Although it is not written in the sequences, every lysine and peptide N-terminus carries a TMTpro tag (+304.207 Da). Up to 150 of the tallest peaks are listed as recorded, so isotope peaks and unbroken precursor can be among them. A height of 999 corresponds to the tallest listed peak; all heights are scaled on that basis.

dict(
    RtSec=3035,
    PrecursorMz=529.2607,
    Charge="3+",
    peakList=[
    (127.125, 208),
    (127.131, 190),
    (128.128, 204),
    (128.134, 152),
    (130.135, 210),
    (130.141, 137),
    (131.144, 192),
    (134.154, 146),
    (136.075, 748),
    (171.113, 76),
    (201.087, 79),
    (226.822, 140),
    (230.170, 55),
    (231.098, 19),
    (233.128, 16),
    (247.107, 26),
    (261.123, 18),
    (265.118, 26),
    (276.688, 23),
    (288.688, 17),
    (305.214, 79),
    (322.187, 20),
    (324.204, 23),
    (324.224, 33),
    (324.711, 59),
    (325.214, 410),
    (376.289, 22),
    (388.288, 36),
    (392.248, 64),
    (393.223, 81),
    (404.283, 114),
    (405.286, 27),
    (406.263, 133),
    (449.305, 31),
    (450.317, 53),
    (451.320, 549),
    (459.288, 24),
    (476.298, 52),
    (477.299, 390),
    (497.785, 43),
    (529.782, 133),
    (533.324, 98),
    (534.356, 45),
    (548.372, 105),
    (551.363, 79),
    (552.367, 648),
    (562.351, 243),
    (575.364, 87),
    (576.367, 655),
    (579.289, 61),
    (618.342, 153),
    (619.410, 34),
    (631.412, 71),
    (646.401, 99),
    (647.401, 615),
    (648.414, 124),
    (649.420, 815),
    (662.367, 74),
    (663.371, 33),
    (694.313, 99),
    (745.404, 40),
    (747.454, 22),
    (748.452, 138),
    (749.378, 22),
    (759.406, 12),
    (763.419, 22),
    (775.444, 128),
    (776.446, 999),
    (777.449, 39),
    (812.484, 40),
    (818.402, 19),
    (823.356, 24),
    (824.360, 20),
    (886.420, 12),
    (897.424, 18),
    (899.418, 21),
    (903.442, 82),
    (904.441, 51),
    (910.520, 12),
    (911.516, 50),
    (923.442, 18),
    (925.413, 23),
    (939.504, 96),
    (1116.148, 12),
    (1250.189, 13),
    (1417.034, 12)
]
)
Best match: VEETEDADAFR
Estimated probability: 90%
Modifications: only the fixed ones
Chemical formula: C61[13C]7H105N15[15N]2O26
Error: +0.7 ppm
Intensity explained: 20%
Neutral mass: 1584.760 Da
Residues whose order the peaks leave open: A7-D8, F10-R11
Fragment matches:
- 130.135: reporter
- 127.125: reporter
- 128.128: reporter
- 131.144: reporter
- 127.131: reporter
- 128.134: reporter
- 134.154: reporter
- 130.141: reporter
- 404.283: b1+
- 694.313: y6+
- 533.324: b2+
- 393.223: y3+
- 305.214: intact tag
- 662.367: b3+
- 579.289: y5+
- 745.404: b4-H2O+
- 663.371: b3+ M+1
- 405.286: b1+ M+1
- 823.356: y7+
- 763.419: b4+
- 376.289: a1+
- 322.187: y2+
- 824.360: y7+ M+1

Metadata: Cleavage enzyme: trypsin. The instrument in this experiment was Orbitrap Fusion Lumos.